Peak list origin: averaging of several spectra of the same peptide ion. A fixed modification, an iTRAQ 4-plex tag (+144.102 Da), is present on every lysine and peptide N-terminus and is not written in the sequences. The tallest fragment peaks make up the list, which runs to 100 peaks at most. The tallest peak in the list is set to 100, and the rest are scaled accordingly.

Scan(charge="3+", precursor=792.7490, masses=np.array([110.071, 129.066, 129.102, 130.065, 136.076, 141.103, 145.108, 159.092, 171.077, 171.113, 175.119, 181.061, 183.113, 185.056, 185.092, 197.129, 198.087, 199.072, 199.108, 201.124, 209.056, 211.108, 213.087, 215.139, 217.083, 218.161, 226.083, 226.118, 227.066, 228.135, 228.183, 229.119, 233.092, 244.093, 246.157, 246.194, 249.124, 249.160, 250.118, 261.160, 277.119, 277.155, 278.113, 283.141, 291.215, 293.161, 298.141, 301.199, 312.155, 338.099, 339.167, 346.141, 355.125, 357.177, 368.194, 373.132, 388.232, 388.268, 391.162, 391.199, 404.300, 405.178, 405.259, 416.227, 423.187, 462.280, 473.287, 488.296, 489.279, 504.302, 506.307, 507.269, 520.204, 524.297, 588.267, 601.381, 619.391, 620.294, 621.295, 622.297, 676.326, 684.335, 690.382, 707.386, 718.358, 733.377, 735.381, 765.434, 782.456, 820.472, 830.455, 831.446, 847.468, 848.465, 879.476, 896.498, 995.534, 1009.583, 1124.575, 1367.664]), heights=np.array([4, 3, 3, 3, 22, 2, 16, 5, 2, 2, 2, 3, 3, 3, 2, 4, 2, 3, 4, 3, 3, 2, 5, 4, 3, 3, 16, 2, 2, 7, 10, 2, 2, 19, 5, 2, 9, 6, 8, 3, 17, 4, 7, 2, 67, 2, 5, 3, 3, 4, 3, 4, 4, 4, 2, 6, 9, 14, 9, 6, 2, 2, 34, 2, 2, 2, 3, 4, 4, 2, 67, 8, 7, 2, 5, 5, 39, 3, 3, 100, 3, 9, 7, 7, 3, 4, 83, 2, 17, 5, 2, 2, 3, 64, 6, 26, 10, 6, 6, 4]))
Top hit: TFNDLIFENEINYLTNK (high, 99%)
PTMs: only the fixed ones
Theoretical neutral mass: 2375.2253 Da
Share of listed intensity explained: 82%
Bonds covered: 14 of 16
Annotation: 136.08 Imm-Y; 145.11 whole tag; 197.13 int LT-H2O; 201.12 int DL-CO; 215.14 int LT; 218.16 a1; 226.08 int EN-H2O; 228.14 int IN; 229.12 int DL; 244.09 int EN; 246.16 b1; 249.12 int FE-CO; 249.16 int YL-CO; 250.12 int NY-CO; 261.16 int IF; 277.12 int FE; 277.16 int YL; 278.11 int NY; 291.22 y1; 339.17 int NEI-H2O; 355.13 int ENE-H2O; 357.18 int NEI; 373.13 int ENE; 388.23 y2-NH3; 391.16 int FEN; 391.20 int INY; 405.26 y2; 488.30 y3-H2O; 489.28 y3-NH3; 506.31 y3; 507.27 b3; 520.20 int FENE; 601.38 y4-H2O; 619.39 y4; 622.30 b4; 707.39 a5; 718.36 b5-NH3; 735.38 b5; 765.43 y5-NH3; 782.46 y5; 820.47 a6; 830.46 b6-H2O; 831.45 b6-NH3; 848.47 b6; 879.48 y6-NH3; 896.50 y6; 995.53 b7; 1009.58 y7; 1124.58 b8; 1367.66 b10

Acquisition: Sample from Plasmodium falciparum. Fragmentation mode: HCD.